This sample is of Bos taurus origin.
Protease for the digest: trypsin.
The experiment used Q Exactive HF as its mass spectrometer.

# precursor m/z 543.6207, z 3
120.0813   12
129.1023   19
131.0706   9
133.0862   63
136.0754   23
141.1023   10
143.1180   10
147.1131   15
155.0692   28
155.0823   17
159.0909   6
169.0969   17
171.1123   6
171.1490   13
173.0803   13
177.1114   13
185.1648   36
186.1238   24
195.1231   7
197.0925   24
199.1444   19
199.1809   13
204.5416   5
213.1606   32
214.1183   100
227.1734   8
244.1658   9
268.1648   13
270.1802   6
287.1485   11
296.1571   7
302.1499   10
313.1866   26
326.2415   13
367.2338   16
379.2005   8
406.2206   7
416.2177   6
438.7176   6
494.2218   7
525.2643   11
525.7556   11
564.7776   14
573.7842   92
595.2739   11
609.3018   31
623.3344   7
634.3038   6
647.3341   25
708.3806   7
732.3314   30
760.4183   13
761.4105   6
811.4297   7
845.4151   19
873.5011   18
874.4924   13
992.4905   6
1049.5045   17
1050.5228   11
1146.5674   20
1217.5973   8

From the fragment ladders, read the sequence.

The precursor at m/z 543.6207 with charge 3+ has a neutral mass of 1627.840 Da.

Series: y; read from: C-terminus; start: water plus a proton (19.018):
y1 147.1131: +128.0953 = K
y3 379.2005: +232.0874 = a gap that may be M + T (this step gives no order)
y4 494.2218: +115.0213 = D
y5 595.2739: +101.0521 = T
y6 732.3314: +137.0575 = H
y7 845.4151: +113.0837 = L/I
y8 992.4905: +147.0754 = F
y9 1049.5045: +57.0140 = G
y10 1146.5674: +97.0629 = P
y11 1217.5973: +71.0299 = A
Gap between the last y ion and the whole peptide (MH+): 411.25 = unidentified residues

For the b series, read from the N-terminus and start from a proton (1.007):
b2 214.1183: +213.1110 = a gap that may be G + R, or N + V (this step gives no order)
b3 313.1866: +99.0683 = V

The complement of y 1217.5973 lies 99.07 from b 313.1866: V

Result: {213.1110}VVAPGFLHTD{232.0874}K, incomplete where a mass is shown. I and L are not distinguished.

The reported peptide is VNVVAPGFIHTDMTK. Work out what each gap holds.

- VN: calculated 213.111, observed 213.1110
- MT: calculated 232.088, observed 232.0874
Its calculated mass is 1627.839 Da, and the precursor gives 1627.840.

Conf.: 0.99
Ion assignments: 147.1131 = y1 | 379.2005 = y3 | 494.2218 = y4 | 595.2739 = y5 | 732.3314 = y6 | 845.4151 = y7 | 992.4905 = y8 | 1049.5045 = y9 | 525.2643 = y9 2+ | 1146.5674 = y10 | 573.7842 = y10 2+ | 1217.5973 = y11 | 609.3018 = y11 2+ | 708.3806 = y13 2+ | 214.1183 = b2 | 313.1866 = b3 | 129.1023 = y1-H2O | 564.7776 = y10-H2O 2+ | 197.0925 = b2-NH3 | 296.1571 = b3-NH3 | 186.1238 = a2 | 141.1023 = int. AP-CO | 143.1180 = int. VA-CO | 155.0823 = int. PG | 169.0969 = int. AP | 171.1123 = int. VA | 171.1490 = int. VV-CO | 199.1444 = int. VV | 268.1648 = int. VAP | 270.1802 = int. VVA | 302.1499 = int. PGF | 367.2338 = int. VVAP | 120.0813 = imm(F)